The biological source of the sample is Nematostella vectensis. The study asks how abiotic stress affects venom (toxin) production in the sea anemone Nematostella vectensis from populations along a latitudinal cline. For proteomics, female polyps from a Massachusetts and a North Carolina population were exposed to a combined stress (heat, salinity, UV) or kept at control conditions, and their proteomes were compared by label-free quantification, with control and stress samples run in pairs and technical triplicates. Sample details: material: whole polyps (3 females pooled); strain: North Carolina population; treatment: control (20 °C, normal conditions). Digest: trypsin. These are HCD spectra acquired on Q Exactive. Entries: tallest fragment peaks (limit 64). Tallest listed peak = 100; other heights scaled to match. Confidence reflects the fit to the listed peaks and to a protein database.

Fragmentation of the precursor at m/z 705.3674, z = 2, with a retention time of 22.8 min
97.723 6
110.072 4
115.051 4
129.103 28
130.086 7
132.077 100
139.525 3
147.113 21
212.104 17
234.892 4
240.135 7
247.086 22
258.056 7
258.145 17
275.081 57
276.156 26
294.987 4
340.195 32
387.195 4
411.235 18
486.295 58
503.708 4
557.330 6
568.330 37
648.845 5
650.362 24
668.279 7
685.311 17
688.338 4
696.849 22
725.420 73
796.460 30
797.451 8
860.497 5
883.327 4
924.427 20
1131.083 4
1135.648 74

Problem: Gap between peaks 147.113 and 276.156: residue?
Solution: The two peaks differ by 129.043; this matches glutamate (E), residue mass 129.043.

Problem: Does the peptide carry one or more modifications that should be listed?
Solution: Yes, modified as follows: carbamidomethylation on C2.

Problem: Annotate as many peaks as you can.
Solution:
y1 +K: 147.113
y2 +E: 276.156
y4 +PL: 486.295
y5 +A: 557.330
y7 +PA: 725.420
y8 +A: 796.460
y11 +PNK: 1135.648
y11++: 568.330
b2 +NC(cam): 275.081
b6: 685.311
y1-H2O: 129.103
y1-NH3: 130.086
y2-H2O: 258.145
b2-NH3: 258.056
b6-NH3: 668.279
a2: 247.086
parent-NH3++: 696.849
int. PN: 212.104
int. APA: 240.135
int. PNK: 340.195
int. PNKA: 411.235

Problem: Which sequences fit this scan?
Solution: NC(cam)PNKAPAAPLEK (0.99)

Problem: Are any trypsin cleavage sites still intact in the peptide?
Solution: The missed-cleavage count is 1, with no cut after K5.